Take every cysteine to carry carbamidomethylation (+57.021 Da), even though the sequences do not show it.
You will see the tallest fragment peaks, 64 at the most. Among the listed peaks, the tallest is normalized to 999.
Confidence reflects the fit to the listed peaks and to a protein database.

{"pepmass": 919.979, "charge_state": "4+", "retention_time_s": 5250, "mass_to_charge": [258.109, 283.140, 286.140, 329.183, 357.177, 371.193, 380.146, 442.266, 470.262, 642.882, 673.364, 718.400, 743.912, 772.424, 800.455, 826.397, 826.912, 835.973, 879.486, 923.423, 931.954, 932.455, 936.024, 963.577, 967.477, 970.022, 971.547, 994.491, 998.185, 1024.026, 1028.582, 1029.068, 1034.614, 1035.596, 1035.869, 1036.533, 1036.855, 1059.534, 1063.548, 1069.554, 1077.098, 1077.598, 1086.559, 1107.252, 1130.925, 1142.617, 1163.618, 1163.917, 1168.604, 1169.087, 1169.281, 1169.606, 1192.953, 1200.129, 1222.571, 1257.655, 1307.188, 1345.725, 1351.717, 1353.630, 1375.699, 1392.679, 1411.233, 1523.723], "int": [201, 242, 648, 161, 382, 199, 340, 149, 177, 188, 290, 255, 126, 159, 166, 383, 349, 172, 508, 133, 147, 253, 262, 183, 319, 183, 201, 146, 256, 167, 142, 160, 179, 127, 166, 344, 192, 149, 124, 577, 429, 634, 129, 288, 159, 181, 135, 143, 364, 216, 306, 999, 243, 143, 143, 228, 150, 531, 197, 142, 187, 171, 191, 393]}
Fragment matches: 1169.606 [y33+++ iso1], 286.140 [b3+], 1077.598 [y20++ iso1], 1069.554 [y30+++], 879.486 [y16++], 1077.098 [y20++], 1523.723 [b15+], 357.177 [b4+], 1169.281 [y33+++], 1107.252 [y31+++], 936.024 [y17++], 718.400 [y20+++], 1192.953 [y34+++], 283.140 [int(PNA)], 1257.655 [y23++], 971.547 [y18++], 258.109 [int(ADA)], 371.193 [int(ADAL)], 1411.233 [y26++], 642.882 [y11++], 1375.699 [y25++], 963.577 [y8+], 1142.617 [y21++], 1034.614 [y9+], 470.262 [b5+], 835.973 [y15++], 1392.679 [b14+], 1035.869 [y29+++], 800.455 [y14++], 329.183 [a4+], 1130.925 [y32+++], 1307.188 [y24++], 442.266 [a5+], 994.491 [b20-H2O++], 1200.129 [y22++], 1028.582 [y19++], 1086.559 [b22-H2O++], 743.912 [y13++], 1063.548 [b11+]
Candidates:
1. VADALTNAVAHVDDMPNALSALSDLHAHKLRVDPV with an M+1 precursor (90%)
Mods: none
Molecular formula: C159H259N47O51S
Protein: Hemoglobin subunit alpha (HBA1, P69905)
Residues: 63-97
Measured neutral mass: 3675.887 Da (M+1 peak)

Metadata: Sample origin: Homo sapiens. Conditions of this sample: material: lung tissue; clinical group: adjacent non-malignant lung tissue; method: nanoLC-MS/MS, Q Exactive Plus, data-dependent, label-free. Fragmentation by HCD.